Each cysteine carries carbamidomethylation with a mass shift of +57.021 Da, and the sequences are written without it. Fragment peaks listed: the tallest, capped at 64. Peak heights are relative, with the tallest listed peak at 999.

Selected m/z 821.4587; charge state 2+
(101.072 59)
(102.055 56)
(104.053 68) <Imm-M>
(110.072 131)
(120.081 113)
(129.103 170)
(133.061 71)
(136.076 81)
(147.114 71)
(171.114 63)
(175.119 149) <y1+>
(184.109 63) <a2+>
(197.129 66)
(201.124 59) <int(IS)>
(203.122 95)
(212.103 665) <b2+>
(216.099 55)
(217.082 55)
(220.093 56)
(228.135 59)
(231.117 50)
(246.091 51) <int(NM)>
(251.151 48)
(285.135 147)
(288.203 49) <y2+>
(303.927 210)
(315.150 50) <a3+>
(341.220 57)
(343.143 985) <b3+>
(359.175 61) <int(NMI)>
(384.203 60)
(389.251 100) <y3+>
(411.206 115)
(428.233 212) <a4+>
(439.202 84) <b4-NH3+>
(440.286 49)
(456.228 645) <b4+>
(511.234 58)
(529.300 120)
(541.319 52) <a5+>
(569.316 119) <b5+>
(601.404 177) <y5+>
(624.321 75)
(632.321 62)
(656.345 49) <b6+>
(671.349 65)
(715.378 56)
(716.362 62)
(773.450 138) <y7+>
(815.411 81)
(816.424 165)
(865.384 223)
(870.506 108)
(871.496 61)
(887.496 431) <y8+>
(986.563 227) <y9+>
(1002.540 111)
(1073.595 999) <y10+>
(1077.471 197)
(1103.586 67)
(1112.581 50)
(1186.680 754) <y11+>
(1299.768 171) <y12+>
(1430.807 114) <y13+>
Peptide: PNMIISVNGDLVTIR
Assignment confidence: 99%
Alternatives: n/a
Modified residues: none
Chemical formula: C71H124N20O22S
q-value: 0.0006
Taxon: Mus musculus
Measured neutral mass: 1640.903 Da
Order not fixed by the main ion series: P1-N2, G9-D10, L11-V12

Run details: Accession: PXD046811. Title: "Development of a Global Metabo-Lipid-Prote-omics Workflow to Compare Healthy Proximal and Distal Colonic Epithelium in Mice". The sample comes from Mus musculus. Conditions of this sample: genotype: wild type; health: healthy. The proteins were cleaved with trypsin. Fragmentation was carried out by HCD, with Q Exactive HF-X as the instrument.